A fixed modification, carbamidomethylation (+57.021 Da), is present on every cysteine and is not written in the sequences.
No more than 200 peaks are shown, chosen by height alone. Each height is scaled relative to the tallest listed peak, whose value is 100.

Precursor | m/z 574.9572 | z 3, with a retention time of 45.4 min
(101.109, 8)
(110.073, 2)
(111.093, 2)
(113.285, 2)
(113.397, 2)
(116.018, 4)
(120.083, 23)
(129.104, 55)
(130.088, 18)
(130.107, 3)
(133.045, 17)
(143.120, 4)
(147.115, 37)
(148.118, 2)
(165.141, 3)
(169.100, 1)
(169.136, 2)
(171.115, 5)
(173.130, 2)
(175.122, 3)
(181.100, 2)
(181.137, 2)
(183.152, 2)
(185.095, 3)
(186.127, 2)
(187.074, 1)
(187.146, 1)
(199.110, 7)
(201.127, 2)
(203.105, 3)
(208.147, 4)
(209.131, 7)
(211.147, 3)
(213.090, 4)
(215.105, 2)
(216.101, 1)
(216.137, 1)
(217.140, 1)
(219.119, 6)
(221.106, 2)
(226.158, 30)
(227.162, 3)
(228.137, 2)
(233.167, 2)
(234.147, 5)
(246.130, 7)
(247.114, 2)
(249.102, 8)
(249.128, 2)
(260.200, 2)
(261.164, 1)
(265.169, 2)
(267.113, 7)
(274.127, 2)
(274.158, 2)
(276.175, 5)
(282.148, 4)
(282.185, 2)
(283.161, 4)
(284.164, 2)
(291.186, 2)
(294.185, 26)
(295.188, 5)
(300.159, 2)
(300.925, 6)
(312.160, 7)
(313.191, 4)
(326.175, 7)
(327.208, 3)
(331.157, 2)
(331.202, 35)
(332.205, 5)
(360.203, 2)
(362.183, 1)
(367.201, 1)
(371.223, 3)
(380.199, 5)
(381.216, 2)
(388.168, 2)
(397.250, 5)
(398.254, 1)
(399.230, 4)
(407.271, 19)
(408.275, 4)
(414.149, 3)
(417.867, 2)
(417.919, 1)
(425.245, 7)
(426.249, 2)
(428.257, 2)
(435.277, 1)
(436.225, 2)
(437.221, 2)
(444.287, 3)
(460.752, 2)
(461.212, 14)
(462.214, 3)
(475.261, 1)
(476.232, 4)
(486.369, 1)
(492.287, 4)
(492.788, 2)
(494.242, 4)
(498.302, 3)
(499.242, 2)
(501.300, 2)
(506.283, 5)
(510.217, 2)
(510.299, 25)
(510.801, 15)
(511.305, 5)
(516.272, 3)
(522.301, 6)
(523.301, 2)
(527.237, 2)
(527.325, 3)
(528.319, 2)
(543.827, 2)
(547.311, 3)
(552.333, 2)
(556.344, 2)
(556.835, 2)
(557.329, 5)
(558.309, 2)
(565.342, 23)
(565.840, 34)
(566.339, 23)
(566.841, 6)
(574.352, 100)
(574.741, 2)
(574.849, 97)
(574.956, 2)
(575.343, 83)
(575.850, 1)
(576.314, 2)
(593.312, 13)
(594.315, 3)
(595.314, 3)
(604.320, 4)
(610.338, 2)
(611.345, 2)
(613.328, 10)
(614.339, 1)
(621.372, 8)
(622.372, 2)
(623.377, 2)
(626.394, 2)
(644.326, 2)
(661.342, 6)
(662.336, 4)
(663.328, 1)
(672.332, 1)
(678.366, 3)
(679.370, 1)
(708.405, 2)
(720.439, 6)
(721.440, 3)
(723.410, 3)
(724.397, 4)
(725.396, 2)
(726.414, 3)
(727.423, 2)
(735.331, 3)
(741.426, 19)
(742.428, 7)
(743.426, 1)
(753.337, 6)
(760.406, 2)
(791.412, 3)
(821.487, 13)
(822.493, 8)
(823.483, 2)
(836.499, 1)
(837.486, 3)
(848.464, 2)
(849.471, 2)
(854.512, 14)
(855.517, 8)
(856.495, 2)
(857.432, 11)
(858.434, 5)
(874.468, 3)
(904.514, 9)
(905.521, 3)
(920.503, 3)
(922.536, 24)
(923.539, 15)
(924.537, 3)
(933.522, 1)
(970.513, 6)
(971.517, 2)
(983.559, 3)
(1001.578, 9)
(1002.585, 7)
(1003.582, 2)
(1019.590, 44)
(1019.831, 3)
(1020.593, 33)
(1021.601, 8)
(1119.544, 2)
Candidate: EHIGGVCLN(-nh3)VGCIPSK
Reliability: 0.70
Also possible: none of these (0.30)
Observed mass: 1721.850 Da
Peak identities: 101.109 imm. K, 110.073 imm. H, 129.104 y1-H2O, 130.088 y1-NH3, 130.107 y1-H2O+i, 133.045 imm. C(cam), 147.115 y1, 148.118 y1+i, 216.137 y2-H2O, 228.137 internal-IGG, 234.147 y2, 249.102 b2-H2O, 267.113 b2, 313.191 y3-H2O, 327.208 internal-IGGV, 331.202 y3, 332.205 y3+i, 362.183 b3-H2O, 367.201 internal-LN(-nh3)VG, 380.199 b3, 414.149 internal-N(-nh3)VGC, 437.221 b4, 444.287 y4, 476.232 b5-H2O, 494.242 b5, 574.956 p^3, 593.312 b6, 594.315 b6+i, 604.320 y5, 661.342 y6, 663.328 y13-H2O^2, 672.332 y13^2, 735.331 b7-H2O, 760.406 y7, 857.432 y8, 858.434 y8+i, 970.513 y9, 971.517 y9+i, 1119.544 b11

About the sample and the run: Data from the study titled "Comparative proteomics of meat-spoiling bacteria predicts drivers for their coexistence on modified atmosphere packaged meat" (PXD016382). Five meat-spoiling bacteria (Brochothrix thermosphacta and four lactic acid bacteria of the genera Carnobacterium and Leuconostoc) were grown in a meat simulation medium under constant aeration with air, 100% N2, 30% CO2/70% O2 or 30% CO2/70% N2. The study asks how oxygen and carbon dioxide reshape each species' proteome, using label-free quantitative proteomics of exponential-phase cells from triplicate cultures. Sample conditions: material: bacterial cells; medium: meat simulation medium; time: exponential growth phase. The enzyme used for digestion was trypsin. For these measurements the instrument was Q Exactive HF-X and fragmentation was done by HCD.